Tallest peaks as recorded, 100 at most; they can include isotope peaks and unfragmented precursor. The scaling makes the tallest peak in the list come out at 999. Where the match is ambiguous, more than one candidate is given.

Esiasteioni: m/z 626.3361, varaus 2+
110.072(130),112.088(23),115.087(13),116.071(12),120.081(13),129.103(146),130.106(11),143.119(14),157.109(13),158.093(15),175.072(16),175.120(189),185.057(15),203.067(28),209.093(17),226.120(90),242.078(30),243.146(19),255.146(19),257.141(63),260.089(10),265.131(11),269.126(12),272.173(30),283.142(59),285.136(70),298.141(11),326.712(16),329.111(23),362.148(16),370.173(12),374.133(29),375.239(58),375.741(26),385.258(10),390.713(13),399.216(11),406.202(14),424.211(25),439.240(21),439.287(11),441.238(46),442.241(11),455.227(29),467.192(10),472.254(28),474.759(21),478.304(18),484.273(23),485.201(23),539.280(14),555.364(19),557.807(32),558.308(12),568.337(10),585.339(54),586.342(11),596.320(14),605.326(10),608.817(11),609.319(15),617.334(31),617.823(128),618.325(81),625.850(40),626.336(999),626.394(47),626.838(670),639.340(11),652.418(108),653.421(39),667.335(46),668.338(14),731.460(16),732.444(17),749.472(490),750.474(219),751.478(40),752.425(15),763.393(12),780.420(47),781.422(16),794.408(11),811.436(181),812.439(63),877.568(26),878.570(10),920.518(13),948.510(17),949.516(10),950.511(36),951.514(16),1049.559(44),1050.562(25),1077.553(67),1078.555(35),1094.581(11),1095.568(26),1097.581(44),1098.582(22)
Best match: DSGNKPPGLLPR with an M+1 precursor
Estimated probability: 0.90
Competing matches: none
Mods: none
Molecular formula: C54H91N17O17
Calculated mass: 1249.6779 Da
From protein: Glutathione S-transferase kappa 1 (GSTK1, Q9Y2Q3)
Protein's organism: Homo sapiens
Peak annotations: 112.09 (imm R-17), 157.11 (y1-18), 158.09 (y1-17), 175.07 (a2), 175.12 (y1), 185.06 (b2-18), 203.07 (b2), 242.08 (b3-18), 255.15 (y2-17), 260.09 (b3), 272.17 (y2), 326.71 (y6(2+)), 374.13 (b4), 375.24 (y7(2+)), 375.74 (y7(2+) M+1), 385.26 (y3), 439.29 (y8(2+)), 478.30 (int(PPGLL)), 485.20 (b5-17), 555.36 (y5), 568.34 (y11(2+)), 617.33 (parent-17(2+)), 625.85 (parent(2+)), 652.42 (y6), 653.42 (y6 M+1), 732.44 (y7-17), 749.47 (y7), 750.47 (y7 M+1), 751.48 (y7 M+2), 877.57 (y8), 878.57 (y8 M+1)

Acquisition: Sampled organism(s): Homo sapiens. Digestion: trypsin. The fragmentation method was HCD.